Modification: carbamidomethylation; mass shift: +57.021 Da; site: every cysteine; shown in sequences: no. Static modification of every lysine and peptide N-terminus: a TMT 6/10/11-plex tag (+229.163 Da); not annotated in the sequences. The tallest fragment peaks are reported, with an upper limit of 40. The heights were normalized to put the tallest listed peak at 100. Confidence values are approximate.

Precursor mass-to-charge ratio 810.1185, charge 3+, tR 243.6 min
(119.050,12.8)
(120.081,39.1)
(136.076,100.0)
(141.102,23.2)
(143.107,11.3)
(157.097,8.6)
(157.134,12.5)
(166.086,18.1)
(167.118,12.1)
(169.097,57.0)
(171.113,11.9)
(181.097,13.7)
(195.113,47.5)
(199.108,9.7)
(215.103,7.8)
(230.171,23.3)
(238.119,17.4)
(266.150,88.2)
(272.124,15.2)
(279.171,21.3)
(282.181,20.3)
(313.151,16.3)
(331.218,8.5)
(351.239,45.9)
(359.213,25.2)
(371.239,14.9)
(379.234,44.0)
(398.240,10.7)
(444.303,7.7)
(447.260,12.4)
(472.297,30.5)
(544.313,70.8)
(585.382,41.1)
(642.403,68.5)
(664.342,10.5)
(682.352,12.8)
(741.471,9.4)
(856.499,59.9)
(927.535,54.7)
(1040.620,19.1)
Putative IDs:
1. EILGVDALYPTGGLGGAAPPAIF, 50%
2. ELLGVDALYPTGGLGGAAPPAIF, 50%
Measured neutral mass: 2427.334 Da
What each peak is, taking the likeliest candidate: imm. F 120.081, imm. Y 136.076, int(AP-CO) 141.102, int(GV) 157.097, y1 166.086, int(PP-CO) 167.118, int(AP) 169.097, int(LG) 171.113, int(PT-H2O) 181.097, int(PP) 195.113, int(PT) 199.108, int(VD) 215.103, cleaved tag 230.171, int(APP) 266.150, int(GVD) 272.124, y2 279.171, int(PAI) 282.181, int(PTGG) 313.151, a1 331.218, b1 359.213, int(PPAI) 379.234, a2 444.303, y4 447.260, b2 472.297, y5 544.313, b3 585.382, b4 642.403, b5 741.471, b6 856.499, b7 927.535, b8 1040.620

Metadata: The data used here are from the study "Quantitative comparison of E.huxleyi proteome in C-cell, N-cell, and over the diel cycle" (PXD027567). Biological source: Emiliania huxleyi. Cells sonicated in SDS buffer, FASP/on-filter tryptic digest, TMT labelling, C18 desalting; nanoLC (EASY-nLC 1000, C18, 4 h gradient) on Q Exactive HF. Digest: trypsin. Recorded with HCD fragmentation (instrument: Q Exactive HF).